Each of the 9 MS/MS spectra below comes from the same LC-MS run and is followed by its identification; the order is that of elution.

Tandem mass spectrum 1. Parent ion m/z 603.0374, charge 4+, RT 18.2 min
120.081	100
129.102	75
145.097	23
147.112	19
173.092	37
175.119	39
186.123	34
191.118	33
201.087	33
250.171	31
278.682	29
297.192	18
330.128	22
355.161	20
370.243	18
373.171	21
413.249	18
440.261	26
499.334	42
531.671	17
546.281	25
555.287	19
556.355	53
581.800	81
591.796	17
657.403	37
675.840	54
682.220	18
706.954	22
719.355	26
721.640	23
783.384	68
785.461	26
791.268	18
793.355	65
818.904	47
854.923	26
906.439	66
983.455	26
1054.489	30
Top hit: GDVTAEEAAGASPAKANGQEN[+0.9840]GHVK (confidence 85%)
Marked peaks: 147.112 = y1; 440.261 = y4; 555.287 = y5; 983.455 = y9; 1054.489 = y10; 591.796 = y11++; 675.840 = y13++; 719.355 = y14++; 783.384 = y16++; 818.904 = y17++; 373.171 = b4; 129.102 = y1-H2O; 355.161 = b4-H2O; 297.192 = internal PAK; 330.128 = internal AEE

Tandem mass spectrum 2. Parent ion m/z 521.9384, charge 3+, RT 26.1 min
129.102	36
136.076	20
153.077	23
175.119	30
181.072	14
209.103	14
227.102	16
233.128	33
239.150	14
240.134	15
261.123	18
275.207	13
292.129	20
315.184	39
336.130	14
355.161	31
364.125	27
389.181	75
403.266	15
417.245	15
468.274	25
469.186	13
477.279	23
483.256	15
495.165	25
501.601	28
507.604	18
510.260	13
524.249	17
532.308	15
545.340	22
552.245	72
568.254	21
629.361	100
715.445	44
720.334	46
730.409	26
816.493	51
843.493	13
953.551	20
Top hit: [+43.0058]-HAEMVHTGLKLER (confidence 99%)
Marked peaks: 175.119 = y1; 417.245 = y3; 545.340 = y4; 715.445 = y6; 816.493 = y7; 953.551 = y8; 477.279 = y8++; 181.072 = b1; 468.274 = y8-H2O++; 153.077 = a1

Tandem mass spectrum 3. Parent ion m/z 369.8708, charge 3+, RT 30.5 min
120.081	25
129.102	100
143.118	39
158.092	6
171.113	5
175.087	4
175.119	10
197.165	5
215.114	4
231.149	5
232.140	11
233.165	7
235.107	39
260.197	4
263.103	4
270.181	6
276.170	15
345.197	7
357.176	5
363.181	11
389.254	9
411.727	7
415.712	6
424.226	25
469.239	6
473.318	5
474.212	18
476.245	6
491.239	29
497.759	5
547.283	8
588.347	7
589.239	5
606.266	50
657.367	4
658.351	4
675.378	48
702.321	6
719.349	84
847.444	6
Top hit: IFKIDQMGR (confidence 99%)
Marked peaks: 175.119 = y1; 232.140 = y2; 363.181 = y3; 491.239 = y4; 606.266 = y5; 719.349 = y6; 847.444 = y7; 424.226 = y7++; 497.759 = y8++; 389.254 = b3; 158.092 = y1-NH3; 215.114 = y2-NH3; 474.212 = y4-NH3; 589.239 = y5-NH3; 702.321 = y6-NH3; 415.712 = y7-NH3++; 233.165 = a2; 276.170 = internal FK; 357.176 = internal IDQ; 120.081 = immonium F

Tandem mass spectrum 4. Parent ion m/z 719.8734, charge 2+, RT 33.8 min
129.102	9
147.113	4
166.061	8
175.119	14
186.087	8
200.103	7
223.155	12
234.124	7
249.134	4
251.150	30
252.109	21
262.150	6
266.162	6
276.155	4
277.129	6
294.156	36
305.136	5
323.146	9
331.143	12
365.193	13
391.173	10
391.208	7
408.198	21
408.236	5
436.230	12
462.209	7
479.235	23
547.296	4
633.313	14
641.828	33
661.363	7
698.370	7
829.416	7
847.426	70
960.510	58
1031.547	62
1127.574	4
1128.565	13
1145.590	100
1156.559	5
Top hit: [+43.0058]-LHNAIEGGTQLSR (confidence 99%)
Marked peaks: 175.119 = y1; 262.150 = y2; 661.363 = y6; 847.426 = y8; 960.510 = y9; 1031.547 = y10; 1145.590 = y11; 641.828 = y12++; 294.156 = b2; 408.198 = b3; 479.235 = b4; 829.416 = y8-H2O; 1127.574 = y11-H2O; 1128.565 = y11-NH3; 633.313 = y12-NH3++; 391.173 = b3-NH3; 462.209 = b4-NH3; 129.102 = a1; 266.162 = a2; 186.087 = internal NA; 252.109 = internal HN; 323.146 = internal HNA; 436.230 = internal HNAI

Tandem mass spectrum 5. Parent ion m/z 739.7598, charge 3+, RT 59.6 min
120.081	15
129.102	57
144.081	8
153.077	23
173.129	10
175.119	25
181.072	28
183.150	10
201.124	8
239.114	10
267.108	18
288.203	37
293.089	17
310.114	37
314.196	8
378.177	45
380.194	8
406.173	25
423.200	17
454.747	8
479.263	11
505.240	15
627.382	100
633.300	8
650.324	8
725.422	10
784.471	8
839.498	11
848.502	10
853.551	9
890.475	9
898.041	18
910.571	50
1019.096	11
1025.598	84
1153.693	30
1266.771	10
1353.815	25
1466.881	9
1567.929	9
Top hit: [+43.0058]-HEIVQTLSLKDGLIPLEIR (confidence 99%)
Marked peaks: 175.119 = y1; 288.203 = y2; 627.382 = y5; 314.196 = y5++; 853.551 = y7; 910.571 = y8; 1025.598 = y9; 1153.693 = y10; 1266.771 = y11; 1353.815 = y12; 1466.881 = y13; 1567.929 = y14; 784.471 = y14++; 848.502 = y15++; 898.041 = y16++; 1019.096 = y18++; 181.072 = b1; 310.114 = b2; 423.200 = b3; 650.324 = b5; 839.498 = y15-H2O++; 633.300 = b5-NH3; 153.077 = a1; 173.129 = internal LS-CO; 201.124 = internal LS

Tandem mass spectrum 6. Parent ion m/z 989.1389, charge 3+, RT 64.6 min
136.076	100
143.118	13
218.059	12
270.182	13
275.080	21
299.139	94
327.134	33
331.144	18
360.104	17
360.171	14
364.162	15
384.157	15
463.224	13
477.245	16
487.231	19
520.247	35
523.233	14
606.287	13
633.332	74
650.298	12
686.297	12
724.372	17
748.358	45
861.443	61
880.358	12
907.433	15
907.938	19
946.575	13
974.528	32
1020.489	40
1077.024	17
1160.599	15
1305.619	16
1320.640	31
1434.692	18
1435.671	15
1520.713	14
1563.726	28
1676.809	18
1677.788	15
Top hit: YYGC[+57.0215]GLVIPEHLENC[+57.0215]WILDLGSGSGR (confidence 99%)
Marked peaks: 463.224 = y5; 520.247 = y6; 633.332 = y7; 748.358 = y8; 861.443 = y9; 974.528 = y10; 1160.599 = y11; 1320.640 = y12; 1434.692 = y13; 1563.726 = y14; 1676.809 = y15; 907.433 = y16++; 1020.489 = y18++; 1077.024 = y19++; 327.134 = b2; 384.157 = b3; 299.139 = a2; 218.059 = internal GC[+57.0215]; 270.182 = internal GLV; 275.080 = internal NC[+57.0215]; 331.144 = internal C[+57.0215]GL; 364.162 = internal PEH; 477.245 = internal IPEH; 606.287 = internal PEHLE; 136.076 = immonium Y; 907.938 = y16++ isotope

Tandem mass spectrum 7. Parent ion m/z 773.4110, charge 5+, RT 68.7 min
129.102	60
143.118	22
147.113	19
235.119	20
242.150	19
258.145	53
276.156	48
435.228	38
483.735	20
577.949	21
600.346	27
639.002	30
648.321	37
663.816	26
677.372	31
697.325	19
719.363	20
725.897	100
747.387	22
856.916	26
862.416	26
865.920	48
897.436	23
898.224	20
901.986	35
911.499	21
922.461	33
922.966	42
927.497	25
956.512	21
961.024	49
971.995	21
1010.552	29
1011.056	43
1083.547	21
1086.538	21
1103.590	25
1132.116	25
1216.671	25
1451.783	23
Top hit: [-17.0265]-QEGRKDSLSVNEFKELVTQQLPHLLKDVGSLDEK (confidence 99%)
Marked peaks: 147.113 = y1; 276.156 = y2; 648.321 = y6; 747.387 = y7; 862.416 = y8; 1103.590 = y10; 1216.671 = y11; 677.372 = y12++; 725.897 = y13++; 961.024 = y17++; 1010.552 = y18++; 927.497 = y24+++; 697.325 = b6; 897.436 = b8; 1083.547 = b10; 663.816 = b12++; 865.920 = b15++; 922.461 = b16++; 971.995 = b17++; 1086.538 = b19++; 129.102 = y1-H2O; 258.145 = y2-H2O; 901.986 = y16-NH3++; 483.735 = b9-H2O++; 856.916 = b15-H2O++; 235.119 = internal PH; 242.150 = internal QL; 922.966 = b16++ isotope; 1011.056 = y18++ isotope

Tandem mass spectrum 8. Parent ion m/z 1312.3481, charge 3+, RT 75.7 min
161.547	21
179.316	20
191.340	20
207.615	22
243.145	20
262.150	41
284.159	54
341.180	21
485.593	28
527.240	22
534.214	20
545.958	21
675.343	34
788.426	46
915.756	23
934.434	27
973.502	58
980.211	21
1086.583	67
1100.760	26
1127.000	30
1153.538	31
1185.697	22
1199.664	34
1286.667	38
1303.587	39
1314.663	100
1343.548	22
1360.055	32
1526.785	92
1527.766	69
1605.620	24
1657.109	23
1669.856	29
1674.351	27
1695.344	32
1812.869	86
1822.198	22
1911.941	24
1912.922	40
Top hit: STLLATIQEHGYPTINLGIVGDNPDDLLNALNEGISR via the M+1 peak (confidence 90%)
Marked peaks: 262.150 = y2; 675.343 = y6; 788.426 = y7; 973.502 = y9; 1086.583 = y10; 1199.664 = y11; 1526.785 = y14; 1812.869 = y17; 1911.941 = y18; 1674.351 = y31++; 1314.663 = b12; 284.159 = b3-H2O; 1286.667 = a12

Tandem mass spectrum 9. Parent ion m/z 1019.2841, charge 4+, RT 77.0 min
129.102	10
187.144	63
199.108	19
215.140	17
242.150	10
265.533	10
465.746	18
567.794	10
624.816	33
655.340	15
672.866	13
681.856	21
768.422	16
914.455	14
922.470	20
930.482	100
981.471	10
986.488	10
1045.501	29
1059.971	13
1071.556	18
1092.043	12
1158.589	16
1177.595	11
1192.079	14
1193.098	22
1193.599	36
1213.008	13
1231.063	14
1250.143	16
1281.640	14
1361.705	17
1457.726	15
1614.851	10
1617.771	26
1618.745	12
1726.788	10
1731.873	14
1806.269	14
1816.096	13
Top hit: TLPTLQELHLSDNLLGDAGLQLLC[+57.0215]EGLLDPQC[+57.0215]RLEK via the M+1 peak (confidence 90%)
Marked peaks: 930.482 = y7; 465.746 = y7++; 1045.501 = y8; 1158.589 = y9; 1457.726 = y12; 1617.771 = y13; 922.470 = y15++; 986.488 = y16++; 1071.556 = y18++; 1193.098 = y21++; 215.140 = b2; 129.102 = y1-H2O; 187.144 = a2; 199.108 = internal PT; 242.150 = internal LQ; 1193.599 = y21++ isotope

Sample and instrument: Material from Homo sapiens was analysed. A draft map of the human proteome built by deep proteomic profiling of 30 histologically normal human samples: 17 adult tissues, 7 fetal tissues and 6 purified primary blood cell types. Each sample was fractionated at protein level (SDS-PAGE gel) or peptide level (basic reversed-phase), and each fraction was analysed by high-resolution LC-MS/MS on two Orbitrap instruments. Sample details: clinical group: histologically normal; time: fetal; material: testis; extract: basic reversed-phase peptide fractionation; method: basic reversed-phase fractionation, LTQ Orbitrap Elite; fraction: 01. The digestion used trypsin. Fragmented by HCD.